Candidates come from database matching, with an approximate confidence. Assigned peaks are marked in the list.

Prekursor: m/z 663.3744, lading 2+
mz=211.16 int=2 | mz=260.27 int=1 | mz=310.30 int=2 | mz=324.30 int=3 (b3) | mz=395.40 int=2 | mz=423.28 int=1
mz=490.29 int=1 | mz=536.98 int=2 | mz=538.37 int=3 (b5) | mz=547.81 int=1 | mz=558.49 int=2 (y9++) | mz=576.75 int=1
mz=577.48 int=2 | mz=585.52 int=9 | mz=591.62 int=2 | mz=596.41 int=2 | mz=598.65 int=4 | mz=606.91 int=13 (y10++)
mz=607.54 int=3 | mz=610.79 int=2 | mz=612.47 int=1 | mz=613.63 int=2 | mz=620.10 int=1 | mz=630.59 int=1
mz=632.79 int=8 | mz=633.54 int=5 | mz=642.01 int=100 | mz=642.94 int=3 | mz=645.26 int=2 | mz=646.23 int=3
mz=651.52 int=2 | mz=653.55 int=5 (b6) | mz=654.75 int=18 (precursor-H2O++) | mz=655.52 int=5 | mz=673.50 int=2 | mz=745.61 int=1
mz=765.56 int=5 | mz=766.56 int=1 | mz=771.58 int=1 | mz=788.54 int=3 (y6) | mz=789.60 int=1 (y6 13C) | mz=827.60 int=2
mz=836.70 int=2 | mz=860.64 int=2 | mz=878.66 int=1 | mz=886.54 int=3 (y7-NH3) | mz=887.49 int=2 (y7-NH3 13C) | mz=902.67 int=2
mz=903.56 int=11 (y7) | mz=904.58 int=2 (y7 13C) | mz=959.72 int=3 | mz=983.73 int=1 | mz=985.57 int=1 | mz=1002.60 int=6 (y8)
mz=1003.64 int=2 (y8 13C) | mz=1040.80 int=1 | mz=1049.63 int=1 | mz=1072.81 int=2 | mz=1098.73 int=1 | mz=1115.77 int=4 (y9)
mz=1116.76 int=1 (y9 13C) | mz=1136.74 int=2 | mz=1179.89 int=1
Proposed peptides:
- LPLVDDQNK(+43.01)LK (highly likely)
PTMs: carbamylation on K9
Monoisotopic mass: 1324.7351 Da
Error: -0.6 ppm
Matched intensity: 28%
Backbone bonds with an ion: 6 of 10
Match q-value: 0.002
Source protein: Inosine-5'-monophosphate dehydrogenase (guaB, P21879)
Location: 186-196
Neutral mass: 1324.734 Da
Residues the ladder does not order: Q7-K11

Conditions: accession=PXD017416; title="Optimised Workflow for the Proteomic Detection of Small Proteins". The sample was prepared from Bacillus subtilis subsp. subtilis str. 168. Enzymatic digestion was performed using trypsin. The experiment used CID for fragmentation. Fragment tolerance: 0.5 m/z.